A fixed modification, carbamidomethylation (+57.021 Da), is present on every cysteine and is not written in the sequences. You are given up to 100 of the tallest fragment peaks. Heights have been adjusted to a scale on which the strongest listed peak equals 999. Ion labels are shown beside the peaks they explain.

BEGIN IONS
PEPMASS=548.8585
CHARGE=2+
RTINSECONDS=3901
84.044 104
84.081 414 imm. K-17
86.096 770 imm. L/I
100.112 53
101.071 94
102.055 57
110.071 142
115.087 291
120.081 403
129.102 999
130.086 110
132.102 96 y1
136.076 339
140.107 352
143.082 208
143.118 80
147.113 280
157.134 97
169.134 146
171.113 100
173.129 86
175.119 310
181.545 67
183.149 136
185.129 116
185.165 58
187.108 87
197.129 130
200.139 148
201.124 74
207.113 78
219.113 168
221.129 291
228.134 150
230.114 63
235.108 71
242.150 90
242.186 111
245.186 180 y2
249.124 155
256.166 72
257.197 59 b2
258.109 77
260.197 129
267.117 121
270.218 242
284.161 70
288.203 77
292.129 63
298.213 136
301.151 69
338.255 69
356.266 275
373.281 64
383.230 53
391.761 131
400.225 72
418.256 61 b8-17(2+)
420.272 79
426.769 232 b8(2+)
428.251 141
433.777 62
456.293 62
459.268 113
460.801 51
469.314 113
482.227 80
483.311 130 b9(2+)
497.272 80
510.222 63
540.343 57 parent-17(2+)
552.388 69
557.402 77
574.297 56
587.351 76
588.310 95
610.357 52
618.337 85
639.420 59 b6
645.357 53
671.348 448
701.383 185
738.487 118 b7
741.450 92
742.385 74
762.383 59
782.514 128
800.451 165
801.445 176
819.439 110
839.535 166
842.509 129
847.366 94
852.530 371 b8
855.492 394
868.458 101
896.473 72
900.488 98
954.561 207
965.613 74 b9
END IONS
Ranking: {"KKPTAIVNII": "95%"}
Chemical formula: C51H93N13O13; Calculated monoisotopic mass: 1095.7016 Da; Precursor error: +0.8 ppm; Share of listed intensity explained: 18%; Source protein: Protein ZNF365 (ZNF365, Q70YC5); Location: 398-407; Organism: Homo sapiens; Order taken from the database: P3-I6

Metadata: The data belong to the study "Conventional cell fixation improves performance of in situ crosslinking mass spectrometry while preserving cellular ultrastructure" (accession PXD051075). Species listed for the study: Escherichia coli and Homo sapiens. Sample details: strain: A549; material: cells; treatment: 4% formaldehyde fixation; dose: 1 mM labeling reagent; time: 30 min labeling; medium: Ham's F-12K with 10% FBS. Digestion of the proteins employed trypsin. Which instrument and fragmentation? Orbitrap Eclipse and HCD.